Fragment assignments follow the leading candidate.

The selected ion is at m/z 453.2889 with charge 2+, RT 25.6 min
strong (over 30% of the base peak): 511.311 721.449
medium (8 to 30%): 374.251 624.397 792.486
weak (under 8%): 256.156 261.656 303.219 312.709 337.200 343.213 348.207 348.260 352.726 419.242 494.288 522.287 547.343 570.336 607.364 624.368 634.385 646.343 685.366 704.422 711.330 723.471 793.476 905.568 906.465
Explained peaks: y3 = 374.251; y4 = 511.311; y4++ = 256.156; y5 = 624.397; y6 = 721.449; y7 = 792.486; y4-NH3 = 494.288; y5-NH3 = 607.364; y6-NH3 = 704.422; prec = 905.568; int. HAK = 337.200; int. PLH = 348.207; int. APLH = 419.242
Best candidate: LAPLHAKR
Confidence in the match: 99%
Explained intensity: 91%
Bonds covered: 5 of 7
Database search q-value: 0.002
Observed mass: 904.563 Da
Order not shown by the fragments: A6-R8

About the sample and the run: Sample origin: Chryseobacterium nematophagum. Peptides were generated by digestion with trypsin. MS instrument: timsTOF HT.